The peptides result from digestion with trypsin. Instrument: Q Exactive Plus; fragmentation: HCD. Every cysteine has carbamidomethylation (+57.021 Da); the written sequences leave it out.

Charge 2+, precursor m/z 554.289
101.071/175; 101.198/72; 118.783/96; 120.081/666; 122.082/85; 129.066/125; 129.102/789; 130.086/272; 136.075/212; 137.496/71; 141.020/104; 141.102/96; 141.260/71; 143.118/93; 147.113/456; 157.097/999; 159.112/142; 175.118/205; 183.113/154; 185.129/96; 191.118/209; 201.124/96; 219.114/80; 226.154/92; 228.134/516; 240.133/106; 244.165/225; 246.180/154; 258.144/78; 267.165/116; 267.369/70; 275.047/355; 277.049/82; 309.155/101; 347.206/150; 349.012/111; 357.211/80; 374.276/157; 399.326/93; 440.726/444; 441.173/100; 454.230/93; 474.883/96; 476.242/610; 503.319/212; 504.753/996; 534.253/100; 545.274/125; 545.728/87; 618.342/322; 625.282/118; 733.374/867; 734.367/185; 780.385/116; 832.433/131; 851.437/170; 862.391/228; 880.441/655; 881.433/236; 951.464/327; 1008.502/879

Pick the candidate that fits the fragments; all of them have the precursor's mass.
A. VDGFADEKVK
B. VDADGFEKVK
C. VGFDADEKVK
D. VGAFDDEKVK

D. How many b and y ions does each candidate match? 8 for A, 7 for B, 11 for C and 14 for D.

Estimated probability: 99%
Peaks accounted for: internal-GA-CO (101.07), immonium F (120.08), internal-GA (129.07), a2+ (129.10), y1-NH3+ (130.09), y1+ (147.11), b2+ (157.10), internal-AF-CO (191.12), internal-AF (219.11), b3+ (228.13), internal-EK-H2O (240.13), y2+ (246.18), internal-EK (258.14), internal-EKV (357.21), y3+ (374.28), y7++ (440.73), y8++ (476.24), y4+ (503.32), y9++ (504.75), y5+ (618.34), y6+ (733.37), b8+ (862.39), y7+ (880.44), y9+ (1008.50)